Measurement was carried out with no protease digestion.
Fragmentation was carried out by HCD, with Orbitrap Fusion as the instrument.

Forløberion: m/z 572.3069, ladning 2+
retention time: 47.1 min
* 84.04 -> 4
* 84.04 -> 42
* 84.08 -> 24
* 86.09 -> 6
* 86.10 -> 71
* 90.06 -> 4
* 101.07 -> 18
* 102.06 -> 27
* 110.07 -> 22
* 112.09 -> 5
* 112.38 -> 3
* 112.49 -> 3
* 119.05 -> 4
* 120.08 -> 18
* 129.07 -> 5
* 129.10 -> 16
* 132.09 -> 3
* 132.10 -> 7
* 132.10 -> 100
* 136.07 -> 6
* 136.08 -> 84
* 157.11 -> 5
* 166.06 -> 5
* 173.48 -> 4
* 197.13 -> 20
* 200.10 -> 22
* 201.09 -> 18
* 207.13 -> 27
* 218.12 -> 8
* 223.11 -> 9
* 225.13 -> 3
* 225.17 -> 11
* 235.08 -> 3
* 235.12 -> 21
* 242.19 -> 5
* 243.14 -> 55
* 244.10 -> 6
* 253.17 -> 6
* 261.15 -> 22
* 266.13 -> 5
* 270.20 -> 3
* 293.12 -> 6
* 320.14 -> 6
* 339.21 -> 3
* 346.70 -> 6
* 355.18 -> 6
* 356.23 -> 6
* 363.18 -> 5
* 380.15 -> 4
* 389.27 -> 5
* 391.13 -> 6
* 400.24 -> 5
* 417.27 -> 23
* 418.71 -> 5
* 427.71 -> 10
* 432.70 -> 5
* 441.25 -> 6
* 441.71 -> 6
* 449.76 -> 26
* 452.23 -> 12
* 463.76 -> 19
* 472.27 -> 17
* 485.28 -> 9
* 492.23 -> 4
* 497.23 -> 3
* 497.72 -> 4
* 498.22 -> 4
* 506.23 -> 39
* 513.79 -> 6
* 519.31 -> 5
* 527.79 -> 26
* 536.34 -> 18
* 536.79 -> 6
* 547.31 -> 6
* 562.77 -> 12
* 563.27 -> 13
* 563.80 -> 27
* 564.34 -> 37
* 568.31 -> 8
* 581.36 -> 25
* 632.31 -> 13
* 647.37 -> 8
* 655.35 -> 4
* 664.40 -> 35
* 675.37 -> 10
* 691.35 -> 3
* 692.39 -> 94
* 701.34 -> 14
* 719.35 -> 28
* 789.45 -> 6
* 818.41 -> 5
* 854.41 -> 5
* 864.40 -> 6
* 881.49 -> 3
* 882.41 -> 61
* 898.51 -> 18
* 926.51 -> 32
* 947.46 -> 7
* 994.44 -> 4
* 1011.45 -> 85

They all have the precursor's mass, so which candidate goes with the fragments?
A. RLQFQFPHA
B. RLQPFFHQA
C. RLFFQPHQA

C. Matched b and y fragment ions: 3 for A, 8 for B and 13 for C.

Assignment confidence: confident
Ions assigned: y1 +A (90.06) | y2 +Q (218.12) | y3 +H (355.18) | y4 +P (452.23) | b2 +RL (270.20) | b3 +F (417.27) | b4 +F (564.34) | b5 +Q (692.39) | b5^2+ (346.70) | b6 +P (789.45) | b7 +H (926.51) | b7^2+ (463.76) | b8^2+ +Q (527.79) | y2-H2O (200.10) | y2-NH3 (201.09) | b2-NH3 (253.17) | b3-NH3 (400.24) | b4-NH3 (547.31) | b5-NH3 (675.37) | a3 (389.27) | a4 (536.34) | a5 (664.40) | a7 (898.51) | prec-NH3^2+ (563.80) | internal-QPH (363.18) | Imm-Q-NH3 (84.04) | Imm-L/I (86.10) | Imm-Q (101.07) | Imm-H (110.07) | Imm-R-NH3 (112.09) | Imm-F (120.08)
Probably mixed in: KLNEM[Oxidation]SYEL (2+, m/z 571.77): y1 (132.10) | b2 (242.19) | y2 (261.15) | b3 (356.23) | b4 (485.28) | b5 (632.31) | b6 (719.35) | b7 (882.41) | b8 (1011.45)